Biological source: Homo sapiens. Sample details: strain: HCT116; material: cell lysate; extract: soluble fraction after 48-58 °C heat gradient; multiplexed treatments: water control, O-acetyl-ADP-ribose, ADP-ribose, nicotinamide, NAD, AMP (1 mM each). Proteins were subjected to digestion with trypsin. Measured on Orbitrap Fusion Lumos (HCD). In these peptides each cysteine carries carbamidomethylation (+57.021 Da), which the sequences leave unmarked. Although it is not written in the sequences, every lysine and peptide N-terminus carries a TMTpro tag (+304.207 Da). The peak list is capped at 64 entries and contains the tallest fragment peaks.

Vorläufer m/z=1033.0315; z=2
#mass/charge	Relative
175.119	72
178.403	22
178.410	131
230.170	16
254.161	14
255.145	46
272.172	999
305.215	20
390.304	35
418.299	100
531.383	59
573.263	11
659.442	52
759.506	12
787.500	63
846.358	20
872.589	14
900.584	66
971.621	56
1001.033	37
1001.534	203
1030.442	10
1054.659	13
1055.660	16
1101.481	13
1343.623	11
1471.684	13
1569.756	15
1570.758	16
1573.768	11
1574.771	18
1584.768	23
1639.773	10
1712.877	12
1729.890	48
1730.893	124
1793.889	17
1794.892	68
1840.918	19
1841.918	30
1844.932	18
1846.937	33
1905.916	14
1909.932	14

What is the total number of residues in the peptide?
Its length is 16 residues.

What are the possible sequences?
1. LLQQLAM(ox)TGSEEGDPR 99%

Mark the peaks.
| m/z | ion |
|---|---|
| 175.119 | y1 |
| 254.161 | y2-H2O |
| 255.145 | y2-NH3 |
| 272.172 | y2 |
| 305.215 | cleaved tag |
| 390.304 | a1 |
| 418.299 | b1 |
| 531.383 | b2 |
| 573.263 | y5 |
| 659.442 | b3 |
| 759.506 | a4 |
| 787.500 | b4 |
| 846.358 | y8 |
| 872.589 | a5 |
| 900.584 | b5 |
| 971.621 | b6 |
| 1001.033 | precursor-CH4SO²⁺ |
| 1030.442 | y10-CH4SO |
| 1054.659 | b7-CH4SO |
| 1055.660 | b7-CH4SO isotope |
| 1101.481 | y11-CH4SO |
| 1729.890 | b14-CH4SO |
| 1793.889 | b14 |

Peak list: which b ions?
b1, b2, b3, b4, b5, b6 and b14.

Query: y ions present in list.
y1, y2, y5 and y8.

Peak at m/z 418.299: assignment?
m/z 418.299, ion b1, the first residue (L), charge 1+.